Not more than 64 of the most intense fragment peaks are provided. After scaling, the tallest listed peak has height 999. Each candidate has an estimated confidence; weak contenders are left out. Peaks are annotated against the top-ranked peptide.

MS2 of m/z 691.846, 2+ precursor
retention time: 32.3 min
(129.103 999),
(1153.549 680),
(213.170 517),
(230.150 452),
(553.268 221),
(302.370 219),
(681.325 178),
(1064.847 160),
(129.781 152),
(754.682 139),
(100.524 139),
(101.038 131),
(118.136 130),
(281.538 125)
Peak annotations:
- 553.268: y5
- 681.325: y6
- 1153.549: y10
- 230.150: b2
- 129.103: y1-H2O
Putative peptide: TKTEELQTSSMK, highly likely, 90%
Elemental formula: C56H99N15O23S
Calculated monoisotopic mass: 1381.6759 Da
Share of listed intensity explained: 60%
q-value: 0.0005
From protein: Import motor subunit, mitochondrial (SSC1, P0CS90)
Protein's organism: Saccharomyces cerevisiae
Residues whose order the peaks leave open: T1-K2, T3-L6, T8-K12

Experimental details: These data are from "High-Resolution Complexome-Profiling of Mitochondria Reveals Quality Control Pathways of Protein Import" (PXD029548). The sample was sourced from Saccharomyces cerevisiae. Conditions of this sample: material: isolated mitochondria; extract: digitonin-solubilised protein complexes, blue native gel slice; fraction: gel slice 113. Protein digestion was performed with trypsin. Instrument used: Orbitrap Exploris 480.